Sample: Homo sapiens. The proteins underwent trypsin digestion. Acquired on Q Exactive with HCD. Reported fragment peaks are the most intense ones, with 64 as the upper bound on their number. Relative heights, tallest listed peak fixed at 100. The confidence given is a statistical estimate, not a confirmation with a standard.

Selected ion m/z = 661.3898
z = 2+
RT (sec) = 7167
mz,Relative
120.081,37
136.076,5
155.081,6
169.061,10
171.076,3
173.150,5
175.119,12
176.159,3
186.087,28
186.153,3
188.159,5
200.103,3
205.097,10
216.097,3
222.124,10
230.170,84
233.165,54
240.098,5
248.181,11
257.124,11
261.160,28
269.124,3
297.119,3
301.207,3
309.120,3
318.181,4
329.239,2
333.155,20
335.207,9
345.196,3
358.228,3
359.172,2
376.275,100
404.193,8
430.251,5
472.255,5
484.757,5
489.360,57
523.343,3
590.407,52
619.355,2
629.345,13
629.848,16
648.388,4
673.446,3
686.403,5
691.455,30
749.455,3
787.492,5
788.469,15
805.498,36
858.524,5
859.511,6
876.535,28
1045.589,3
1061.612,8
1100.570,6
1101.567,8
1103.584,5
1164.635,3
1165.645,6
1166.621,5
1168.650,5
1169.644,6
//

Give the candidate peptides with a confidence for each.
{"IFGQANTTLK[TMT6plex]": "99%"}

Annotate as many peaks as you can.
- 376.275: y1
- 230.170: whole tag
- 489.360: y2
- 233.165: a2
- 590.407: y3
- 120.081: immonium F
- 805.498: y5
- 691.455: y4
- 876.535: y6
- 261.160: b2
- 186.087: int(GQ)
- 333.155: int(FGQ)
- 788.469: y5-17
- 257.124: int(GQA)
- 205.097: int(FG)
- 404.193: int(FGQA)
- 1061.612: y8
- 859.511: y6-17
- 787.492: y5-18
- 858.524: y6-18
- 318.181: b3
- 200.103: int(QA)
- 216.097: int(NT)
- 673.446: y4-18

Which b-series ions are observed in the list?
b2 and b3.

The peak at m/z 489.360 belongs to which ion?
m/z 489.360 is labelled y2, which refers to the last 2 residues (LK), charge 1+.

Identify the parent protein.
Long-chain-fatty-acid--CoA ligase 1 (ACSL1, P33121), residues 377 to 386.

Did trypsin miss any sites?
No missed cleavages.